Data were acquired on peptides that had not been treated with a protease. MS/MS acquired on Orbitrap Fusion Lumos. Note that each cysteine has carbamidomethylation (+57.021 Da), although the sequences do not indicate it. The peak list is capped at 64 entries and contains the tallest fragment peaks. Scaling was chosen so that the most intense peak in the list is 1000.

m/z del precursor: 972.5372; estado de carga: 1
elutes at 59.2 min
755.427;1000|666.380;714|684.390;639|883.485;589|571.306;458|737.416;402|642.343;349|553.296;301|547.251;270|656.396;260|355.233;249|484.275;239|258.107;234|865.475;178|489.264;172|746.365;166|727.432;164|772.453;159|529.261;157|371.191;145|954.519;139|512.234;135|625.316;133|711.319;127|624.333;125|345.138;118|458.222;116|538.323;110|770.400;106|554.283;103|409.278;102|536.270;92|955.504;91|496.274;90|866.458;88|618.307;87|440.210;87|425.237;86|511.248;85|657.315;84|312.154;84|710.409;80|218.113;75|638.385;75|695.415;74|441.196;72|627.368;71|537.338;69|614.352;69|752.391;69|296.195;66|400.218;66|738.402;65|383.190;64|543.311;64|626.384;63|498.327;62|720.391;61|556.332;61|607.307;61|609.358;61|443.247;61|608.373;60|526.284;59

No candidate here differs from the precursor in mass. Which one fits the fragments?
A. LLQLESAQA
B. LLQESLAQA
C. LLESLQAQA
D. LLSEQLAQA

B, peptide LLQESLAQA. Looking at matched b and y ions, we get 7 for A, 10 for B, 7 for C and 7 for D.

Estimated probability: 99%
Fragment assignments: {"218.11": "y2", "258.11": "int. QE", "345.14": "int. QES", "355.23": "b3", "371.19": "int. LQE", "400.22": "int. SLAQ", "458.22": "int. LQES", "484.28": "b4", "489.26": "y5", "543.31": "a5", "553.30": "b5-H2O", "554.28": "b5-NH3", "571.31": "b5", "618.31": "y6", "656.40": "a6", "666.38": "b6-H2O", "684.39": "b6", "727.43": "a7", "737.42": "b7-H2O", "738.40": "b7-NH3", "746.37": "y7", "755.43": "b7", "865.48": "b8-H2O", "866.46": "b8-NH3", "883.49": "b8", "954.52": "precursor-H2O", "955.50": "precursor-NH3"}